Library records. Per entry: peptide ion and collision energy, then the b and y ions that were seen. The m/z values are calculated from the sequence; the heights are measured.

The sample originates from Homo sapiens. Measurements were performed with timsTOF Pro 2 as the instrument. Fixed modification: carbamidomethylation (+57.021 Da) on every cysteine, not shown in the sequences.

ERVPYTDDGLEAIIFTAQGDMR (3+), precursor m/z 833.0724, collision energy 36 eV
241.640 / 85 = b4 2+
286.151 / 34 = b2
303.637 / 41 = y5 2+
306.159 / 62 = y2
385.219 / 24 = b3
421.186 / 13 = y3
463.213 / 25 = y8 2+
478.208 / 52 = y4
488.722 / 51 = b8 2+
517.233 / 46 = b9 2+
519.755 / 24 = y9 2+
573.775 / 33 = b10 2+
576.298 / 5 = y10 2+
606.266 / 24 = y5
638.296 / 44 = b11 2+
645.336 / 19 = b5
673.815 / 41 = b12 2+
677.304 / 49 = y6
730.357 / 48 = b13 2+
746.383 / 25 = b6
778.351 / 53 = y7
786.899 / 21 = b14 2+
860.433 / 21 = b15 2+
861.410 / 34 = b7
910.957 / 39 = b16 2+
925.420 / 100 = y8
976.437 / 40 = b8
1033.458 / 34 = b9
1038.504 / 61 = y9
1056.999 / 18 = y19 2+
1146.543 / 32 = b10
1151.588 / 18 = y10
1222.625 / 33 = y11
1275.585 / 20 = b11
1346.622 / 14 = b12
1459.706 / 21 = b13

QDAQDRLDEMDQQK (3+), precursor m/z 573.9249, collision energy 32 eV
244.093 / 100 = b2
315.130 / 65 = b3
403.230 / 52 = y3
518.257 / 30 = y4
581.780 / 66 = y9 2+
601.759 / 65 = b10 2+
639.293 / 49 = y10 2+
649.297 / 16 = y5
659.272 / 74 = b11 2+
703.322 / 23 = y11 2+
723.302 / 61 = b12 2+
738.841 / 40 = y12 2+
778.340 / 16 = y6
796.354 / 45 = y13 2+
893.367 / 24 = y7
1006.451 / 34 = y8

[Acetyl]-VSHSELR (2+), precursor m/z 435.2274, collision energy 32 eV
288.203 / 48 = y2
417.246 / 39 = y3
504.278 / 100 = y4
582.252 / 23 = b5
641.337 / 46 = y5
728.369 / 66 = y6

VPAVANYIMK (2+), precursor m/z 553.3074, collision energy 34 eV
268.166 / 71 = b3
391.237 / 36 = y3
554.301 / 81 = y4
668.344 / 60 = y5
715.377 / 16 = b7
739.381 / 71 = y6
838.449 / 100 = y7
909.486 / 49 = y8
1006.539 / 62 = y9

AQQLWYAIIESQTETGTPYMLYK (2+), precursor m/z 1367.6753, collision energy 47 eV
423.260 / 38 = y3
627.325 / 73 = b5
790.388 / 67 = b6
814.417 / 100 = y6
974.509 / 84 = b8
1073.534 / 73 = y9
1216.636 / 28 = b10
1431.682 / 31 = y12
1431.727 / 69 = b12

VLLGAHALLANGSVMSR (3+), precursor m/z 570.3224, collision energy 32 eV
262.151 / 37 = y2
393.191 / 57 = y3
454.302 / 53 = b5
492.260 / 48 = y4
591.361 / 28 = b6
628.332 / 38 = y12 2+
636.313 / 49 = y6
662.398 / 39 = b7
748.904 / 46 = y15 2+
750.356 / 49 = y7
775.482 / 31 = b8
805.446 / 91 = y16 2+
821.393 / 100 = y8
888.567 / 44 = b9
934.477 / 22 = y9
959.604 / 38 = b10
1047.562 / 38 = y10
1118.599 / 17 = y11
1217.700 / 5 = b13
1255.658 / 53 = y12

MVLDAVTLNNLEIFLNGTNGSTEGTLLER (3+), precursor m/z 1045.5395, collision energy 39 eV
417.246 / 100 = y3
530.264 / 34 = b5
530.330 / 47 = y4
629.333 / 84 = b6
631.377 / 55 = y5
781.394 / 66 = y15 2+
817.441 / 10 = y7
843.464 / 69 = b8
918.489 / 24 = y8
1005.521 / 80 = y9
1062.543 / 78 = y10
1071.550 / 50 = b10
1176.585 / 52 = y11
1277.633 / 88 = y12
1334.655 / 10 = y13

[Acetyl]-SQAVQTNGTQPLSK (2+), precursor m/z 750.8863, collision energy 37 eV
258.108 / 29 = b2
329.146 / 73 = b3
428.214 / 100 = b4
444.282 / 68 = y4
657.320 / 22 = b6
673.388 / 64 = y6
730.409 / 61 = y7
828.385 / 68 = b8
844.452 / 31 = y8
945.500 / 23 = y9
1073.559 / 37 = y10
1172.627 / 12 = y11
1243.664 / 38 = y12

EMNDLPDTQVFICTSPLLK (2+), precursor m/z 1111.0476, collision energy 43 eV
490.160 / 95 = b4
557.366 / 61 = y5
603.244 / 91 = b5
818.444 / 100 = y7
1078.597 / 45 = y9

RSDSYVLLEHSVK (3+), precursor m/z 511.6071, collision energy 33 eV
356.703 / 54 = y6 2+
359.167 / 33 = b3
411.211 / 50 = b7 2+
446.199 / 68 = b4
470.272 / 34 = y4
599.315 / 34 = y5
609.263 / 100 = b5
708.331 / 32 = b6
712.399 / 25 = y6
821.415 / 44 = b7
825.483 / 37 = y7
934.499 / 16 = b8
1063.542 / 10 = b9

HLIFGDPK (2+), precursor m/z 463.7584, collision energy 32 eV
244.166 / 100 = y2
251.150 / 73 = b2
364.234 / 78 = b3
416.214 / 44 = y4
563.282 / 55 = y5
568.324 / 47 = b5
683.351 / 45 = b6

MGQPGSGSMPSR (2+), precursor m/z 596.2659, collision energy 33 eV
317.128 / 24 = b3
359.204 / 17 = y3
490.244 / 21 = y4
577.276 / 19 = y5
634.298 / 31 = y6
721.330 / 10 = y7
778.351 / 35 = y8
875.404 / 100 = y9
1003.463 / 14 = y10
1060.484 / 6 = y11